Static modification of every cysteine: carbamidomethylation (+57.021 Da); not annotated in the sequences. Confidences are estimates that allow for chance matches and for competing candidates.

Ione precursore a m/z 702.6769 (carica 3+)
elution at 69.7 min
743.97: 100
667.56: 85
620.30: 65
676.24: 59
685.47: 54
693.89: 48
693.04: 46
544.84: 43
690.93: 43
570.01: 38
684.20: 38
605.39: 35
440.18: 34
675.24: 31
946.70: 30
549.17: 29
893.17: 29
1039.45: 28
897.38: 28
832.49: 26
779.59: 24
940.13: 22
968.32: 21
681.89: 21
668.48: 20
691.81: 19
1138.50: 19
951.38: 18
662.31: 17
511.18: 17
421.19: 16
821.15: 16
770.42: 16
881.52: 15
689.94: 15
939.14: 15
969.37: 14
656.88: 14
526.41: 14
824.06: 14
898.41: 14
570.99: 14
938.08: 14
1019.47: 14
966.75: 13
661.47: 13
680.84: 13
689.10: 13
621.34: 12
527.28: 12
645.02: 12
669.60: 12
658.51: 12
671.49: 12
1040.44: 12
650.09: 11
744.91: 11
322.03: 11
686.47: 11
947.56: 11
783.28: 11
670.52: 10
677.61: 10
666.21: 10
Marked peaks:
- 322.03: y2
- 421.19: y3
- 511.18: b10-H2O++
- 549.17: y4
- 570.01: y10++ or b11++
- 605.39: b12++
- 620.30: y5 or y11++
- 662.31: b13++
- 743.97: b14++
- 770.42: b15-H2O++ or b7
- 779.59: b15++
- 783.28: y6
- 832.49: y15++
- 897.38: y7
- 898.41: y7 isotope
- 946.70: y17++
- 951.38: y8-NH3
- 968.32: y8 or b9
- 1039.45: b10
- 1040.44: b10 isotope
- 1138.50: y10 or b11
Candidates:
1) ITIDPDDPTAVANYAQVM[Oxidation]R | 99%
PTMs: oxidation on M18 | Elemental formula: C90H144N24O32S | Calculated mass: 2105.0099 Da | Cleavages seen: 9 of 18 | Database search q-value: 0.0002 | Precursor neutral mass: 2105.009 Da | Residues the ladder does not order: I1-T2, I3-D4, P5-A10, V11-A12, M18-R19

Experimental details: Digested with trypsin. Ions fragmented via CID. The fragment scans are low resolution (about ±0.5 m/z).